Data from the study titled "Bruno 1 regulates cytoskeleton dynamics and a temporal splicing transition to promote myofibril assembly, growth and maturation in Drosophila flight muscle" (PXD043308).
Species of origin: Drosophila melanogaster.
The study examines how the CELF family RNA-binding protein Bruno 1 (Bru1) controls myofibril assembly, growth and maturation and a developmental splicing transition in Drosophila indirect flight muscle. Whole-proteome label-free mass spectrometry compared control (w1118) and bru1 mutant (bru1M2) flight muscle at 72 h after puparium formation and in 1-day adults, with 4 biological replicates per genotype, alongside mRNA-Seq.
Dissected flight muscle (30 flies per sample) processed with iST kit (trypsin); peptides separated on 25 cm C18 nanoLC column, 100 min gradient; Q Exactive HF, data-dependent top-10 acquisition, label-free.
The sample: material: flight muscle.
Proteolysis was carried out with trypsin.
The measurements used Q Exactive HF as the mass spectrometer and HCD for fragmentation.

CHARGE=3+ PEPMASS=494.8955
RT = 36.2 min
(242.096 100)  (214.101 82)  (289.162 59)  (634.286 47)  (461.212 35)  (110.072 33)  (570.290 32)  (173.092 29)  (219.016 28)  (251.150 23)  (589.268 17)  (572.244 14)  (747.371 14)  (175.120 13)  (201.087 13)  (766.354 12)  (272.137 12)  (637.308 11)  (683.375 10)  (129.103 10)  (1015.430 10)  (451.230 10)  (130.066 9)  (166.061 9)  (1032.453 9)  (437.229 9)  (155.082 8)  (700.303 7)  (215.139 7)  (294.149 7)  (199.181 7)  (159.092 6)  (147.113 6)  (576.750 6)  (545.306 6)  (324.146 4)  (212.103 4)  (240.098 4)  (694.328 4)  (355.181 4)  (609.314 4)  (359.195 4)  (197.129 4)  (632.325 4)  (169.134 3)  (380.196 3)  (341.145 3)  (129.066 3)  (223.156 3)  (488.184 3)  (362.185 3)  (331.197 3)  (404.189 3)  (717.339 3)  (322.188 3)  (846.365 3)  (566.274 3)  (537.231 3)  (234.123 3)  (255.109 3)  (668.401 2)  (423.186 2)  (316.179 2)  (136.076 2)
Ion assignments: y2 (289.162) | y4 (461.212) | imm(H) (110.072) | a2 (173.092) | y5 (589.268) | y5-17 (572.244) | y1 (175.120) | b2 (201.087) | b6 (766.354) | y2-17 (272.137) | b5 (637.308) | y8-17 (1015.430) | b4 (451.230) | y8 (1032.453) | internal-IHW (437.229) | y6-17 (700.303) | imm(W) (159.092) | y9-17^2 (576.750) | a5 (609.314) | internal-EIH (380.196) | internal-EIH-18 (362.185) | y3 (404.189) | y7 (846.365) | internal-EIHW (566.274)
Candidate peptides:
  AEIHWEQQGDNR [secure, 99%]
PTMs: none | Explained intensity: 40% | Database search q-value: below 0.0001 | Measured neutral mass: 1481.665 Da